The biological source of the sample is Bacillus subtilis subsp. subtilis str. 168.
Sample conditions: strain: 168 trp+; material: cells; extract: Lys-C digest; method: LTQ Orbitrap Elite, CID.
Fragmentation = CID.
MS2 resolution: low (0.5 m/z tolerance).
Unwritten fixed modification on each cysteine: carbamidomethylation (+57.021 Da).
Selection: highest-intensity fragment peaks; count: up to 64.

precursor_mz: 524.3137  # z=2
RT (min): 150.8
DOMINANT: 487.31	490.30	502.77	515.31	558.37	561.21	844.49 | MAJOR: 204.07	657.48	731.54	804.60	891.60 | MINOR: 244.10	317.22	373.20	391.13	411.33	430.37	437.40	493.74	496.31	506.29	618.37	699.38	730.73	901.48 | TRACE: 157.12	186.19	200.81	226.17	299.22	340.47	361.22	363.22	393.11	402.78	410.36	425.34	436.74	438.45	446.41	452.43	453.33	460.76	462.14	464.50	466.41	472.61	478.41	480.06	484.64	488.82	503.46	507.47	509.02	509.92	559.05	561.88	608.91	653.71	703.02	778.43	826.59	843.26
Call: [+43.0058]-LSFVAGLIGK (0.90)
Intensity explained: 78%
Backbone bonds with an ion: 9 of 9
Order not shown by the fragments: none
Matched peaks: y2 +GK (204.07), y3 +I (317.22), y4 +L (430.37), y5 +G (487.31), y6 +A (558.37), y7 +V (657.48), y8 +F (804.60), y8^2 (402.78), y9 +S (891.60), b1 +[+43.0058]-L (157.12), b2 +S (244.10), b3 +F (391.13), b4 +V (490.30), b5 +A (561.21), b6 +G (618.37), b7 +L (731.54), b8 +I (844.49), b9 +G (901.48), y2-H2O (186.19), y3-H2O (299.22), b2-H2O (226.17), b3-H2O (373.20), a3 (363.22), parent-H2O^2 (515.31)